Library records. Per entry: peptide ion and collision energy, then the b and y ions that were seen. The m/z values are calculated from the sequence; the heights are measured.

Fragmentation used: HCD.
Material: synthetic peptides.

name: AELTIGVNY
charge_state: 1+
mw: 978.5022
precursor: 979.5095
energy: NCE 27
x: [201.087, 296.124, 314.171, 395.193, 415.219, 452.214, 528.303, 565.298, 585.324, 684.393, 779.430, 798.436]
h: [31, 52, 41, 9, 100, 13, 26, 43, 44, 35, 7, 17]
ann: ["b_2", "y_2", "b_3", "y_3", "b_4", "y_4", "b_5", "y_5", "b_6", "b_7", "y_7", "b_8"]

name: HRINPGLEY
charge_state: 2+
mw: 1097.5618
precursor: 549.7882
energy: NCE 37
x: [182.081, 261.151, 294.167, 309.677, 311.124, 338.188, 394.730, 407.251, 459.251, 521.294, 578.282, 618.347, 675.369, 788.453, 917.495, 961.510]
h: [32, 17, 17, 18, 2, 100, 9, 4, 4, 52, 4, 2, 72, 21, 9, 2]
ann: ["y_1", "b_4²⁺", "b_2", "b_5²⁺", "y_2", "b_6²⁺", "b_7²⁺", "b_3", "b_8²⁺", "b_4", "y_5", "b_5", "b_6", "b_7", "b_8", "y_8"]

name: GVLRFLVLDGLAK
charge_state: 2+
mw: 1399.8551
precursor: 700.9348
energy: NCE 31
x: [147.113, 218.150, 270.181, 388.255, 393.255, 449.797, 503.282, 535.821, 616.366, 686.435, 785.503, 898.587, 1013.614, 1070.636, 1183.720, 1254.757]
h: [62, 100, 38, 100, 25, 12, 25, 12, 25, 25, 62, 25, 88, 62, 50, 50]
ann: ["y_1", "y_2", "b_3", "y_4", "b_7²⁺", "b_8²⁺", "y_5", "b_10²⁺", "y_6", "b_6", "b_7", "b_8", "b_9", "b_10", "b_11", "b_12"]

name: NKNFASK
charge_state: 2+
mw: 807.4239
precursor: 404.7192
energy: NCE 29
x: [147.113, 234.145, 243.145, 305.182, 347.698, 357.188, 452.250, 504.257, 566.293, 575.294, 662.326, 694.388]
h: [48, 53, 16, 27, 33, 8, 39, 10, 100, 6, 5, 27]
ann: ["y_1", "y_2", "b_2", "y_3", "y_6²⁺", "b_3", "y_4", "b_4", "y_5", "b_5", "b_6", "y_6"]

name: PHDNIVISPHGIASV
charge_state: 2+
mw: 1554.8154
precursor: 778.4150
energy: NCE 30
x: [205.118, 235.119, 276.155, 350.146, 446.261, 464.189, 487.259, 555.788, 577.273, 583.320, 584.299, 640.841, 676.341, 680.373, 719.875, 729.889, 767.405, 789.425, 876.457, 880.489, 979.557, 1110.569, 1206.684, 1321.711]
h: [5, 100, 5, 25, 4, 23, 3, 24, 42, 30, 93, 47, 74, 44, 16, 35, 42, 31, 21, 21, 33, 9, 11, 29]
ann: ["y_2", "b_2", "y_3", "b_3", "y_5", "b_4", "b_9²⁺", "b_10²⁺", "b_5", "y_6", "b_11²⁺", "b_12²⁺", "b_6", "y_7", "b_14²⁺", "y_14²⁺", "y_8", "b_7", "b_8", "y_9", "y_10", "b_10", "y_12", "y_13"]

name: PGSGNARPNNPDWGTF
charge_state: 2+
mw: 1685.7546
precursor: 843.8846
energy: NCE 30
x: [155.081, 166.086, 242.114, 267.134, 413.178, 426.210, 483.231, 484.215, 510.235, 531.757, 589.271, 640.316, 682.311, 710.821, 722.314, 723.331, 761.345, 851.412, 965.455, 1047.453, 1062.508, 1177.534, 1203.554, 1363.614, 1420.635, 1589.709]
h: [14, 29, 9, 24, 5, 4, 22, 8, 9, 5, 100, 27, 25, 33, 22, 5, 19, 13, 58, 5, 6, 73, 6, 9, 12, 4]
ann: ["b_2", "y_1", "b_3", "y_2", "b_5", "b_9²⁺", "b_10²⁺", "b_6", "y_4", "b_11²⁺", "b_12²⁺", "b_7", "b_13²⁺", "b_14²⁺", "y_6", "y_13²⁺", "b_15²⁺", "b_9", "b_10", "y_9", "b_11", "b_12", "y_10", "b_13", "b_14", "y_15"]

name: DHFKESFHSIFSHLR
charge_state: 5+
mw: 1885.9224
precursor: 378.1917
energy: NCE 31
x: [175.119, 213.135, 253.093, 256.651, 264.632, 288.203, 329.153, 330.185, 332.851, 386.727, 400.162, 410.884, 425.262, 430.243, 498.772, 512.294, 514.733, 528.257, 558.249, 659.362, 772.446, 859.478]
h: [39, 30, 100, 16, 1, 64, 3, 23, 16, 4, 28, 2, 33, 6, 7, 63, 5, 2, 7, 63, 6, 12]
ann: ["y_1", "y_3²⁺", "b_2", "y_4²⁺", "b_4²⁺", "y_2", "b_5²⁺", "y_5²⁺", "y_8³⁺", "y_6²⁺", "b_3", "y_10³⁺", "y_3", "y_7²⁺", "y_8²⁺", "y_4", "b_8²⁺", "b_4", "b_9²⁺", "y_5", "y_6", "y_7"]

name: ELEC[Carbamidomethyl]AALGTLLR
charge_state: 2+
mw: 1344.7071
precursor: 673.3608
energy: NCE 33
x: [175.119, 243.134, 288.203, 372.177, 401.287, 487.776, 502.335, 532.207, 559.356, 603.244, 672.440, 674.281, 743.477, 814.515, 974.545, 1103.588]
h: [16, 26, 7, 9, 9, 5, 11, 1, 100, 3, 68, 4, 84, 65, 61, 40]
ann: ["y_1", "b_2", "y_2", "b_3", "y_3", "y_9²⁺", "y_4", "b_4", "y_5", "b_5", "y_6", "b_6", "y_7", "y_8", "y_9", "y_10"]

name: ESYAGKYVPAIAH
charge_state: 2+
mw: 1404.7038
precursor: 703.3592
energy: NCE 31
x: [156.077, 217.082, 227.114, 340.198, 380.145, 451.182, 478.272, 508.204, 508.288, 513.790, 533.764, 595.322, 607.356, 636.299, 638.838, 770.420, 799.362, 898.430, 955.536, 1026.573, 1066.520, 1179.604, 1250.642]
h: [100, 5, 50, 7, 12, 4, 3, 3, 41, 8, 4, 10, 9, 4, 5, 15, 10, 16, 13, 7, 12, 6, 12]
ann: ["y_1", "b_2", "y_2", "y_3", "b_3", "b_4", "y_9²⁺", "b_5", "y_5", "y_10²⁺", "b_10²⁺", "y_11²⁺", "y_6", "b_6", "y_12²⁺", "y_7", "b_7", "b_8", "y_9", "y_10", "b_10", "b_11", "b_12"]

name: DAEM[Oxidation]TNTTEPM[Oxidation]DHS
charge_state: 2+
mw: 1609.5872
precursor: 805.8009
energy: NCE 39
x: [187.071, 243.109, 316.114, 358.136, 463.149, 505.171, 602.224, 731.266, 832.314, 933.362, 1047.405, 1148.452]
h: [39, 27, 40, 18, 8, 5, 100, 7, 10, 6, 4, 2]
ann: ["b_2", "y_2", "b_3", "y_3", "b_4", "y_4", "y_5", "y_6", "y_7", "y_8", "y_9", "y_10"]

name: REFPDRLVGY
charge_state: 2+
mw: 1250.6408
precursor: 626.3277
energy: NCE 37
x: [182.081, 239.103, 286.151, 338.171, 401.204, 410.222, 433.219, 457.746, 507.280, 530.272, 535.791, 548.277, 607.356, 645.299, 722.383, 801.400, 819.436, 914.484, 966.504, 1095.547]
h: [55, 59, 27, 10, 75, 5, 57, 13, 13, 6, 16, 8, 89, 100, 9, 2, 66, 4, 63, 35]
ann: ["y_1", "y_2", "b_2", "y_3", "b_6²⁺", "y_7²⁺", "b_3", "b_7²⁺", "b_8²⁺", "b_4", "b_9²⁺", "y_9²⁺", "y_5", "b_5", "y_6", "b_6", "y_7", "b_7", "y_8", "y_9"]